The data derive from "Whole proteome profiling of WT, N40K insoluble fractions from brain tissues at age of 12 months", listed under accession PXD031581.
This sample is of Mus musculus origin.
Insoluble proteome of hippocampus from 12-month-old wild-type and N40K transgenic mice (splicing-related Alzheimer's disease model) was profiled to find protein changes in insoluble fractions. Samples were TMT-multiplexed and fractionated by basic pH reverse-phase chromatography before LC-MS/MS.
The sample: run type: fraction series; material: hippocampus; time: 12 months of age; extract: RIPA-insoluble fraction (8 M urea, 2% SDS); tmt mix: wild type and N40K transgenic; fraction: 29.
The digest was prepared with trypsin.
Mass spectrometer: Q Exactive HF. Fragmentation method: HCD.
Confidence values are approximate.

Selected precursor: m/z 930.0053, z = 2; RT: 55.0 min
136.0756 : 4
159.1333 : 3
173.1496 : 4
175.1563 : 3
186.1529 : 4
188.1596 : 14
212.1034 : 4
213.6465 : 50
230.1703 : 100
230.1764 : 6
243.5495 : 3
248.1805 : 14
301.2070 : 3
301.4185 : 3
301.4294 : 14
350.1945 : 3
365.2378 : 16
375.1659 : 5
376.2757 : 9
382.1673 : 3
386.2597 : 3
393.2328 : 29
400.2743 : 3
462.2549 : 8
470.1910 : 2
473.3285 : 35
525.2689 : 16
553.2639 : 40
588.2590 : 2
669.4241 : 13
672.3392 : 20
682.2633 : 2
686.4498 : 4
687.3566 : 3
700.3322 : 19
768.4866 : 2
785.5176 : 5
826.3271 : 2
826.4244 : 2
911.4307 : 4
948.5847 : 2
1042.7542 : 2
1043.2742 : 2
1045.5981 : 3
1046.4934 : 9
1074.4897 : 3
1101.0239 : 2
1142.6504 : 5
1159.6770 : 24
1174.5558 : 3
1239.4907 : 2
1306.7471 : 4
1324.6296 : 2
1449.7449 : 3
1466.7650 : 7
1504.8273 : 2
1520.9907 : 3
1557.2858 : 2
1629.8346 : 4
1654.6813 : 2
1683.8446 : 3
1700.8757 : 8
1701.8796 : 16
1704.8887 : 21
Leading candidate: [+229.1629]-YC[+57.0215]FPNYVGRPK[+229.1629], confident
Modified residues: a TMT 6/10/11-plex tag on the N-terminus, carbamidomethylation on C2 and a TMT 6/10/11-plex tag on K11; Elemental formula: C81[13C]8H133N19[15N]2O20S; Calculated monoisotopic mass: 1857.9966 Da; Cleavages seen: 8 of 10; Observed mass: 1857.996 Da; Stretches of unproven order: P4-N5, G8-R9
Ion assignments:
- 136.0756: imm. Y
- 212.1034: PN internal
- 230.1703: cleaved tag
- 365.2378: a1
- 375.1659: PNY internal
- 376.2757: y1
- 393.2328: b1
- 473.3285: y2
- 525.2689: a2
- 553.2639: b2
- 669.4241: y4-17
- 672.3392: a3
- 686.4498: y4
- 687.3566: PNYVGR internal
- 700.3322: b3
- 768.4866: y5-17
- 785.5176: y5
- 911.4307: b5
- 948.5847: y6
- 1045.5981: y7-17
- 1046.4934: a6
- 1074.4897: b6
- 1142.6504: y8-17
- 1159.6770: y8
- 1306.7471: y9
- 1449.7449: y10-17
- 1466.7650: y10